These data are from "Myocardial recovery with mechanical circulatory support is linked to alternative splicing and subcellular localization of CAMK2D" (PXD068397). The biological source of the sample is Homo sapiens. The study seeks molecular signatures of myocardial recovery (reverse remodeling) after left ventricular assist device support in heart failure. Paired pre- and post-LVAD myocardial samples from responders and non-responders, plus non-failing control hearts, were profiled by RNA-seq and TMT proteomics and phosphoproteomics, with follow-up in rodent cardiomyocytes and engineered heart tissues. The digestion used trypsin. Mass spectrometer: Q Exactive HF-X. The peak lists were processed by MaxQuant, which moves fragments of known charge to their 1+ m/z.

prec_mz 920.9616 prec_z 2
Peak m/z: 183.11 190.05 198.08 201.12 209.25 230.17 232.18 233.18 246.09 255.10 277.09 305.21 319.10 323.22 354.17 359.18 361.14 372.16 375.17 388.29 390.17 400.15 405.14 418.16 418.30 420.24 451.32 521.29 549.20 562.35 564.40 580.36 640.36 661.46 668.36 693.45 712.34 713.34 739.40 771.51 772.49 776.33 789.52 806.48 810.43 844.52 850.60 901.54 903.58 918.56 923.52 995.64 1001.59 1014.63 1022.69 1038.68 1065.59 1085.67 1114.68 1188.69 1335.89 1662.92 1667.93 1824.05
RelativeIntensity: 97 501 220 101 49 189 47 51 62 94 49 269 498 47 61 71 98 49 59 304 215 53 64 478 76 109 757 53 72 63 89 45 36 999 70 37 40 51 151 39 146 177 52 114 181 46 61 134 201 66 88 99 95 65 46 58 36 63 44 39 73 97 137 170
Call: [Acetyl]-M[Oxidation]EVMNLM[Oxidation]EQPIK[TMTpro], probability 0.99
Mods: acetylation on the N-terminus, oxidation on M1, oxidation on M7 and a TMTpro tag on K12; Formula: C72[13C]7H134N16[15N]2O25S3; Calculated mass: 1839.9105 Da; Mass error: -1.0 ppm; Matched intensity: 58%; Protein's organism: Homo sapiens; Measured neutral mass: 1839.909 Da; Order not fixed by the main ion series: N5-L6
Peak identities: 661.46 y3; 451.32 y1; 190.05 b1; 319.10 b2; 418.16 b3; 305.21 cleaved tag; 390.17 a3; 776.33 b6; 772.49 y4-NH3; 1001.59 y6-CH4SO; 255.10 b2-CH4SO; 564.40 y2; 549.20 b4; 359.18 MNL internal; 918.56 y5; 405.14 M[Oxidation]EQ internal; 246.09 MN internal; 354.17 b3-CH4SO; 375.17 NLM[Oxidation] internal; 400.15 b3-H2O; 789.52 y4; 277.09 M[Oxidation]E internal; 1114.68 y7-CH4SO; 712.34 b6-CH4SO; 771.51 y4-H2O; 1065.59 y6